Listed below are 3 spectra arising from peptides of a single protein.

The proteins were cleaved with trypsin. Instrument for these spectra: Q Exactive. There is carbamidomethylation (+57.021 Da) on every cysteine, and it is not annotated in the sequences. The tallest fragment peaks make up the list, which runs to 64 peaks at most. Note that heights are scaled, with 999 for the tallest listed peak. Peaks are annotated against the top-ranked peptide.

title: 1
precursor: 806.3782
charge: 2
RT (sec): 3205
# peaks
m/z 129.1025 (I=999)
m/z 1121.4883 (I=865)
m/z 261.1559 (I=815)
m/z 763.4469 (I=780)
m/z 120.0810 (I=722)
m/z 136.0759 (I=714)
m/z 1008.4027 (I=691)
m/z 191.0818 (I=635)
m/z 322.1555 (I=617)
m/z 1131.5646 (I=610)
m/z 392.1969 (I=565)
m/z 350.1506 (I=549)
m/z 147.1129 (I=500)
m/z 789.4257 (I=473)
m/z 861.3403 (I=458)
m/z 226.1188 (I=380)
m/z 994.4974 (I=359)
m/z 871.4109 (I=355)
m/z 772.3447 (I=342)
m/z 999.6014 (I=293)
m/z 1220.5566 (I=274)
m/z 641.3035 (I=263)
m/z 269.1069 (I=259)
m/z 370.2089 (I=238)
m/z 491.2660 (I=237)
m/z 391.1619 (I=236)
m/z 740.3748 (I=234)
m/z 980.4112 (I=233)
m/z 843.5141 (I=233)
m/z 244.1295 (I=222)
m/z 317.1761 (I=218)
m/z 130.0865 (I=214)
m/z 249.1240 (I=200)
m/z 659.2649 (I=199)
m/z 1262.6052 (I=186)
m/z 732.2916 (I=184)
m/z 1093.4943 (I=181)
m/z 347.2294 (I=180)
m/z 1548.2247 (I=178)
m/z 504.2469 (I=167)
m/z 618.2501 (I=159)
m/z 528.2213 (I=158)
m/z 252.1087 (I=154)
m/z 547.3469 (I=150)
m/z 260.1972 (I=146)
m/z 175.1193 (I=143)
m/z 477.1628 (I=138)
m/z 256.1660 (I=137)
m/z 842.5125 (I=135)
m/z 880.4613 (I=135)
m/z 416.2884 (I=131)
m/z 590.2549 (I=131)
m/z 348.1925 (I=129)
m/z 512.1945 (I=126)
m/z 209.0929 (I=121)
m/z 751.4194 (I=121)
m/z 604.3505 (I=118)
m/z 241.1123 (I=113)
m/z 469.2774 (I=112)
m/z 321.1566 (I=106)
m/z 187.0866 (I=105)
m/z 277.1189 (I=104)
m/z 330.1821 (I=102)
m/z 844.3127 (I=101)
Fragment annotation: y1 +K at 147.1129, y2 +N at 261.1559, y3 +M at 392.1969, y4 +V at 491.2660, y5 +L at 604.3505, y6 +F at 751.4194, y7 +E at 880.4613, y8 +N at 994.4974, y9 +H at 1131.5646, y10 +M at 1262.6052, b2 +YW at 350.1506, b4 +MH at 618.2501, b5 +N at 732.2916, b6 +E at 861.3403, b7 +F at 1008.4027, b8 +L at 1121.4883, b9 +V at 1220.5566, y1-H2O at 129.1025, y1-NH3 at 130.0865, y2-NH3 at 244.1295, b6-NH3 at 844.3127, a2 at 322.1555, a4 at 590.2549, a7 at 980.4112, a8 at 1093.4943, int. MH-CO at 241.1123, int. EF-CO at 249.1240, int. HN at 252.1087, int. MH at 269.1069, int. EF at 277.1189, int. NEF at 391.1619, int. NEFL at 504.2469, int. MHNE at 512.1945, int. HNEF at 528.2213, imm(F) at 120.0810, imm(Y) at 136.0759
Top candidate: YWMHNEFLVMNK (99%)

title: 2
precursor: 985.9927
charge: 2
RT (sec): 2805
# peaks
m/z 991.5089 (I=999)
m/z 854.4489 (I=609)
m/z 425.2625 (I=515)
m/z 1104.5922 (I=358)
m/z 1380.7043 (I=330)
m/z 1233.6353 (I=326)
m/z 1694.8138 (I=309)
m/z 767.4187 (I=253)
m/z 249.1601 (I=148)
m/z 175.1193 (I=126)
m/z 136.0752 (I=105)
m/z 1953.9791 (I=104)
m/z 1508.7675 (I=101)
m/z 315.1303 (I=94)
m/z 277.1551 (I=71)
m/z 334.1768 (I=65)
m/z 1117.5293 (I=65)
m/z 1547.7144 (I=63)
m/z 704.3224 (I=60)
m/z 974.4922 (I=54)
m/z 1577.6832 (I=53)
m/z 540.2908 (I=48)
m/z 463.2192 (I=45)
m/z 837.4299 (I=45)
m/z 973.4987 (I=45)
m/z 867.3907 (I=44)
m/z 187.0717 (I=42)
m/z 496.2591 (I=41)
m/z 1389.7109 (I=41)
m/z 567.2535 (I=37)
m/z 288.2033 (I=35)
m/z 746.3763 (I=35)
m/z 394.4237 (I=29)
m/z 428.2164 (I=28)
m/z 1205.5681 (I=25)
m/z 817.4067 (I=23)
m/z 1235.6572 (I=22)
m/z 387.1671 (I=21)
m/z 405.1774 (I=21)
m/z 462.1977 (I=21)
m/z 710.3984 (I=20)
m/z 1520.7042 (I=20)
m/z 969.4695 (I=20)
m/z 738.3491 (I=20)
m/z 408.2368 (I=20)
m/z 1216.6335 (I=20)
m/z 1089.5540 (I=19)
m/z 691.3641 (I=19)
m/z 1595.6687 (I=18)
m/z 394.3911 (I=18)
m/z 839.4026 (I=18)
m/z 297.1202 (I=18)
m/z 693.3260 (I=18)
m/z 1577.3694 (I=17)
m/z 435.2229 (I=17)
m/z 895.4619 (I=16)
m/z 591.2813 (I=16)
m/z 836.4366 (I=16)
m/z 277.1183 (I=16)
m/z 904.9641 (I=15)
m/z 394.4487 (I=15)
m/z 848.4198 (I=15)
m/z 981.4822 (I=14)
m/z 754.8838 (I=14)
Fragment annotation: y1 +R at 175.1193, y2 +I at 288.2033, y3 +H at 425.2625, y4 +D at 540.2908, y6 +GI at 710.3984, y7 +G at 767.4187, y8 +S at 854.4489, y9 +H at 991.5089, y9^2 at 496.2591, y10 +I at 1104.5922, y11 +E at 1233.6353, y12 +F at 1380.7043, y13 +Q at 1508.7675, y13^2 at 754.8838, y15 +GE at 1694.8138, b2 +YL at 277.1551, b3 +G at 334.1768, b4 +E at 463.2192, b5 +Q at 591.2813, b6 +F at 738.3491, b7 +E at 867.3907, b9 +IH at 1117.5293, y3-NH3 at 408.2368, y8-H2O at 836.4366, y8-NH3 at 837.4299, y9-H2O at 973.4987, y13-NH3^2 at 746.3763, y15-NH3^2 at 839.4026, y16-H2O^2 at 895.4619, a2 at 249.1601, a4 at 435.2229, int. GE at 187.0717, int. FE at 277.1183, int. GEQ-H2O at 297.1202, int. GEQ at 315.1303, int. EQF-H2O at 387.1671, int. EQF at 405.1774, int. LGEQ at 428.2164, int. GEQF at 462.1977, imm(Y) at 136.0752
Top candidate: YLGEQFEIHSGGIDHIR (99%)

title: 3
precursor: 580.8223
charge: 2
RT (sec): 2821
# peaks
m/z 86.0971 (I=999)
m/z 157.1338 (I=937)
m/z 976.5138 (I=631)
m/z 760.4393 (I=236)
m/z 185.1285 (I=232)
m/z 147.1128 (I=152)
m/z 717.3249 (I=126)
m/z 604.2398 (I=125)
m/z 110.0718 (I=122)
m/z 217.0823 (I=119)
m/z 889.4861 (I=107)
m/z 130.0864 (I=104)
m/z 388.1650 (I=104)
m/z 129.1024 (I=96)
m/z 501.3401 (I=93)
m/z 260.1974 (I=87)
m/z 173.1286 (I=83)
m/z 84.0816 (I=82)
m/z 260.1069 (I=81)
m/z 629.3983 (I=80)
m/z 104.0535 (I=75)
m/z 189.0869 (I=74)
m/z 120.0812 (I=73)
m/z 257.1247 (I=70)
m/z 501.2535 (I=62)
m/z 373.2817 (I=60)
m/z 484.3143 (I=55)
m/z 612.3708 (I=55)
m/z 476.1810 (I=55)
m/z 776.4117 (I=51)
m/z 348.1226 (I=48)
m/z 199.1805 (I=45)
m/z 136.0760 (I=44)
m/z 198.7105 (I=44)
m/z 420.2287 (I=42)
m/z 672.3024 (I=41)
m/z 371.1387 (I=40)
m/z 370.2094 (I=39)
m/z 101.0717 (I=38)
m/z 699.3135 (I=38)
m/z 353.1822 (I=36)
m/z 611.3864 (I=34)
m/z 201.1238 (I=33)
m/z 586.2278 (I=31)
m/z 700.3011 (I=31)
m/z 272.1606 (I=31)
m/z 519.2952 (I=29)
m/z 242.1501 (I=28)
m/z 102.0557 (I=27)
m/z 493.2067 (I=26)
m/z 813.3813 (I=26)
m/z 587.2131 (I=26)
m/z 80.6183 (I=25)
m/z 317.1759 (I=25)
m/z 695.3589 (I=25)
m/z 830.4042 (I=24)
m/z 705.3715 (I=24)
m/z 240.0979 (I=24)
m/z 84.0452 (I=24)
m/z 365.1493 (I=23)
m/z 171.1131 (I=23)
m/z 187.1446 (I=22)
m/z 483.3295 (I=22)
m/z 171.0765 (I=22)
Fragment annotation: y1 +K at 147.1128, y2 +I at 260.1974, y3 +L at 373.2817, y4 +Q at 501.3401, y5 +Q at 629.3983, y6 +M at 760.4393, y7 +E at 889.4861, y8 +S at 976.5138, b2 +AI at 185.1285, b3 +S at 272.1606, y1-H2O at 129.1024, y1-NH3 at 130.0864, y4-H2O at 483.3295, y4-NH3 at 484.3143, y5-NH3 at 612.3708, a2 at 157.1338, int. IS-CO at 173.1286, int. SE-CO at 189.0869, int. IS at 201.1238, int. SE at 217.0823, int. QL at 242.1501, int. QQ at 257.1247, int. MQ at 260.1069, int. SEM at 348.1226, int. QQL at 370.2094, int. MQQ at 388.1650, int. SEMQ at 476.1810, imm(E-H2O) at 84.0452, imm(K-NH3) at 84.0816, imm(L/I) at 86.0971, imm(Q) at 101.0717, imm(E) at 102.0557, imm(M) at 104.0535
Top candidate: AISEMQQLIK (99%)

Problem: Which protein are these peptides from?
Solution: Cysteine--tRNA ligase (cysS, A0A0B7GS82, Treponema phagedenis).

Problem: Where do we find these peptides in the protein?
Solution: YLGEQFEIHSGGIDHIR (229-245), YWMHNEFLVMNK (266-277), AISEMQQLIK (388-397).

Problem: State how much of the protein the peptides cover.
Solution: covered=39; length=486 residues; coverage=8%